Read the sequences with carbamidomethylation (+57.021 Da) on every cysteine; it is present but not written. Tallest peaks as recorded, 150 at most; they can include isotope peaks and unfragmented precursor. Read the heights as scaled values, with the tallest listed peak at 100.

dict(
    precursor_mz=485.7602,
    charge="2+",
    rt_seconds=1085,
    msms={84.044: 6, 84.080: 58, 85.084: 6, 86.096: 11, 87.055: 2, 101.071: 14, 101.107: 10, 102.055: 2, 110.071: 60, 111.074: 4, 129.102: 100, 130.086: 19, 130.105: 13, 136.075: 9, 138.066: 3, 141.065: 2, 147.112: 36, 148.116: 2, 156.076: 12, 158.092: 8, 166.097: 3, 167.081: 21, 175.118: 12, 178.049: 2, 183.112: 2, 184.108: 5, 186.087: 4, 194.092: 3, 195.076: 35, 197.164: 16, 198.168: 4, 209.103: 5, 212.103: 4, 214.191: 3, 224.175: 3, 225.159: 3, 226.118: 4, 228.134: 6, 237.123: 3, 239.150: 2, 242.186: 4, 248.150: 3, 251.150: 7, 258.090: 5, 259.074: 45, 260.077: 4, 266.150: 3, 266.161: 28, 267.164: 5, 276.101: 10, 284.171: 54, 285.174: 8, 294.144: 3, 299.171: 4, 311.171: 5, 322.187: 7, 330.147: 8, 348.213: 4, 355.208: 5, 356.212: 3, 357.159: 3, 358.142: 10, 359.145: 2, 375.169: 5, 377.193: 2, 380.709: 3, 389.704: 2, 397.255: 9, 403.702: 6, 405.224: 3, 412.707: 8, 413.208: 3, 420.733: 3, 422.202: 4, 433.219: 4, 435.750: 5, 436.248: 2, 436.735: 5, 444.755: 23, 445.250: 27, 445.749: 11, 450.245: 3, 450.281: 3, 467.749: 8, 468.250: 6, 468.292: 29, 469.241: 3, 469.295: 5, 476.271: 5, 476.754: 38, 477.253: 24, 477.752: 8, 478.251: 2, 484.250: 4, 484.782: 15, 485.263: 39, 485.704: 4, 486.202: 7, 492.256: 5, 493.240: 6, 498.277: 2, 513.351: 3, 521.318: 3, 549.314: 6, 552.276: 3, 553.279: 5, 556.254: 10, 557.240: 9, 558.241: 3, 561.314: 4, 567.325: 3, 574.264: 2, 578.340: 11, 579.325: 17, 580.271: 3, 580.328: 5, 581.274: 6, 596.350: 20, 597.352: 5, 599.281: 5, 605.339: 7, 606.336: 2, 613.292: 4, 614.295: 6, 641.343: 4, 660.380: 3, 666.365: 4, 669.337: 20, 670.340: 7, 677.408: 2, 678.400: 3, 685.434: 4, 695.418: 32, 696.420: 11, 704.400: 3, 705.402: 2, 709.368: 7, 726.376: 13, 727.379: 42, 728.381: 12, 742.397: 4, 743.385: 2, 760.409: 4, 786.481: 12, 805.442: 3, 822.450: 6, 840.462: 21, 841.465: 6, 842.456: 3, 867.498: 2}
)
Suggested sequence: QM[+15.9949]VQALHK
Probability correct: 99%
Chemical formula: C41H71N13O12S
Monoisotopic mass: 969.5066 Da
Precursor error: -0.8 ppm
Share of listed intensity explained: 57%
Backbone bonds with an ion: 7 of 7
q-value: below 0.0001
Order taken from the database: none
Matched peaks: y1+ 147.112; y2+ 284.171; y3+ 397.255; y4+ 468.292; y5+ 596.350; y6+ 695.418; y6++ 348.213; y7+ 842.456; b2+ 276.101; b3+ 375.169; b5+ 574.264; b7++ 412.707; y1-H2O+ 129.102; y1-NH3+ 130.086; y2-H2O+ 266.161; y4-H2O+ 450.281; y5-NH3+ 579.325; b2-CH4SO+ 212.103; b2-H2O+ 258.090; b2-NH3+ 259.074; b3-CH4SO+ 311.171; b3-H2O+ 357.159; b3-NH3+ 358.142; b5-H2O+ 556.254; b5-NH3+ 557.240; b6-H2O+ 669.337; b7-CH4SO+ 760.409; b7-H2O++ 403.702; a1+ 101.071; precursor-H2O++ 476.754; internal VQ 228.134; internal LH 251.150; internal VQA 299.171; internal ALH 322.187; internal QALH 450.245; imm Q-NH3 84.044; imm K-NH3 84.080; imm L/I 86.096; imm K 101.107; imm H 110.071; imm K-NH3 isotope 85.084; imm H isotope 111.074; y1-H2O+ isotope 130.105; y1+ isotope 148.116; b2-NH3+ isotope 260.077; y2-H2O+ isotope 267.164; y2+ isotope 285.174; b3-NH3+ isotope 359.145; b7++ isotope 413.208; y4+ isotope 469.295; precursor-H2O++ isotope 477.253; precursor-H2O++ 2nd isotope 477.752; precursor-H2O++ 3rd isotope 478.251; b5-NH3+ isotope 558.241; y5-NH3+ isotope 580.328; y5+ isotope 597.352; b6-H2O+ isotope 670.340; y6+ isotope 696.420
Probable second peptide in the scan: KILEEAHK, 2+, precursor 484.28. Ions: b2+ 242.186; y3+ 355.208; y4+ 484.250; y5+ 613.292; y6+ 726.376

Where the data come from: The specimen is from Prevotella intermedia ATCC 25611 = DSM 20706. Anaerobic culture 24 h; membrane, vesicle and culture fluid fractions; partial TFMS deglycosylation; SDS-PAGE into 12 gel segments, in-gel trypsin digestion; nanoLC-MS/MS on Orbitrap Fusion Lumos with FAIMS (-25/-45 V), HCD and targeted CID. Recorded for this sample: strain: ATCC 25611; medium: brain-heart infusion and tryptic soy broth with hemin, vitamin K and cysteine; time: 24 h growth. Protein digestion was performed with trypsin. Data were collected on Orbitrap Fusion Lumos.